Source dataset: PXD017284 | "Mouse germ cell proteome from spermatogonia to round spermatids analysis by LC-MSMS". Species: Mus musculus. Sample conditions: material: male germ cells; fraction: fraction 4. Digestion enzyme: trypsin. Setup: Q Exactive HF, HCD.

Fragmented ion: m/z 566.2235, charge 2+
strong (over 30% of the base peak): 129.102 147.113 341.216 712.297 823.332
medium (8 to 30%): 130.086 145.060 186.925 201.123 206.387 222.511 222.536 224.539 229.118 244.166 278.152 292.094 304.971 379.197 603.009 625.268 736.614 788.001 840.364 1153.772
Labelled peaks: y1 +K (147.113), y2 +M (278.152), y3 +T (379.197), y5 +MD (625.268), y6 +S (712.297), y7 +Q (840.364), b2 +SG (145.060), b3 +M[+15.9949] (292.094), y1-H2O (129.102), y1-NH3 (130.086), y7-NH3 (823.332)
Best hit: SGM[+15.9949]QSMDTMK
Assignment confidence: 0.99
Modifications: oxidation on M3
Formula: C42H74N12O18S3
Theoretical neutral mass: 1130.4406 Da
Bond coverage: 7 of 9
Taxon: Mus musculus
Precursor neutral mass: 1130.432 Da
Cleavage: one end was not made by the enzyme
Order not fixed by the main ion series: S1-G2, M6-D7